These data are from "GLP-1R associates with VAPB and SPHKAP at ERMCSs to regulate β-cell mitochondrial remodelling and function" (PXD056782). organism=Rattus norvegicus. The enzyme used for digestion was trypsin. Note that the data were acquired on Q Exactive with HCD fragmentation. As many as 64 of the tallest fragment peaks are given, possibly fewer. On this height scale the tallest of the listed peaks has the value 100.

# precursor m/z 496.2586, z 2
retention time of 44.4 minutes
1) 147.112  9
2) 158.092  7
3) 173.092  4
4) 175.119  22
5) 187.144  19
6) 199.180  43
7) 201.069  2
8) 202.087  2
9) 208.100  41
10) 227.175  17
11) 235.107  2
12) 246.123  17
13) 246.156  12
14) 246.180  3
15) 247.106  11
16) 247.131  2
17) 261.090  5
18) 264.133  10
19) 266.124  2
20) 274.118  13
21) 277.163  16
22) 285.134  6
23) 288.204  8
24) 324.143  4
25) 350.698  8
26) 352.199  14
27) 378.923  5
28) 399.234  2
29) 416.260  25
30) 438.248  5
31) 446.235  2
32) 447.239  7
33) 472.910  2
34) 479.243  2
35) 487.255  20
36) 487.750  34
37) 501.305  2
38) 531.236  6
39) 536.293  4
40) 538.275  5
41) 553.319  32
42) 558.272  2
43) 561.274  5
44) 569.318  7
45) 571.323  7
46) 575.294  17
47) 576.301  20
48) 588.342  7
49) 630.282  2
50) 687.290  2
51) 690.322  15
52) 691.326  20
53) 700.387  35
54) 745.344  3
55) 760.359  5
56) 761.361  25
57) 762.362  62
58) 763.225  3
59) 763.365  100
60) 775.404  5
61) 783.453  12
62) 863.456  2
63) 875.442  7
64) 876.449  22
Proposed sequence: QYFHQLR (0.99)
Modified residues: none
Formula: C46H66N14O11
Precursor error: -0.9 ppm
Bond coverage: 6 of 6
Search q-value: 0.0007
Source protein: Leucine-rich PPR motif-containing protein, mitochondrial (Lrpprc, Q5SGE0)
Protein positions: 605-611
Taxon: Rattus norvegicus
Order taken from the database: none
What each peak is:
1) 147.112  9 ?
2) 158.092  7 y1-NH3
3) 173.092  4 ?
4) 175.119  22 y1
5) 187.144  19 ?
6) 199.180  43 ?
7) 201.069  2 ?
8) 202.087  2 ?
9) 208.100  41 ?
10) 227.175  17 ?
11) 235.107  2 ?
12) 246.123  17 ?
13) 246.156  12 ?
14) 246.180  3 ?
15) 247.106  11 ?
16) 247.131  2 ?
17) 261.090  5 ?
18) 264.133  10 a2
19) 266.124  2 ?
20) 274.118  13 b2-H2O
21) 277.163  16 y4 2+
22) 285.134  6 ?
23) 288.204  8 y2
24) 324.143  4 ?
25) 350.698  8 y5 2+
26) 352.199  14 ?
27) 378.923  5 ?
28) 399.234  2 y3-NH3
29) 416.260  25 y3
30) 438.248  5 ?
31) 446.235  2 ?
32) 447.239  7 ?
33) 472.910  2 ?
34) 479.243  2 ?
35) 487.255  20 parent-H2O 2+
36) 487.750  34 parent-NH3 2+
37) 501.305  2 ?
38) 531.236  6 ?
39) 536.293  4 y4-NH3
40) 538.275  5 ?
41) 553.319  32 y4
42) 558.272  2 ?
43) 561.274  5 ?
44) 569.318  7 ?
45) 571.323  7 ?
46) 575.294  17 ?
47) 576.301  20 ?
48) 588.342  7 ?
49) 630.282  2 ?
50) 687.290  2 b5-NH3
51) 690.322  15 ?
52) 691.326  20 ?
53) 700.387  35 y5
54) 745.344  3 ?
55) 760.359  5 ?
56) 761.361  25 ?
57) 762.362  62 ?
58) 763.225  3 ?
59) 763.365  100 ?
60) 775.404  5 ?
61) 783.453  12 ?
62) 863.456  2 y6
63) 875.442  7 ?
64) 876.449  22 ?